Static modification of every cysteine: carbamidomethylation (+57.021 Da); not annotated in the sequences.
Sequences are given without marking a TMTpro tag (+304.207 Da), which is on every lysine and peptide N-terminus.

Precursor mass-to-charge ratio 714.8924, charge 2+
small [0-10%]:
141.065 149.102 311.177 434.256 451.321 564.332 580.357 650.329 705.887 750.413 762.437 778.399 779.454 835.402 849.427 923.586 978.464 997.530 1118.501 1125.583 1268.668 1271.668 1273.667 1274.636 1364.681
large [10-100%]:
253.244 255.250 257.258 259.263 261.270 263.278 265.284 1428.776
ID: EESQAEK, probability 70%
Marked peaks: 451.321 -> y1; 580.357 -> y2; 779.454 -> y4; 434.256 -> b1; 650.329 -> b3; 778.399 -> b4; 849.427 -> b5; 978.464 -> b6; 762.437 -> y4-NH3; 705.887 -> p-H2O²⁺; 1428.776 -> p

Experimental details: Material from Cricetulus griseus was analysed. Recorded for this sample: run type: fraction series; strain: CHO-K1 GS; material: cells; extract: tryptic peptides, high pH reversed-phase fraction; fraction: fraction 1. The digesting enzyme was trypsin. The data come from timsTOF Pro.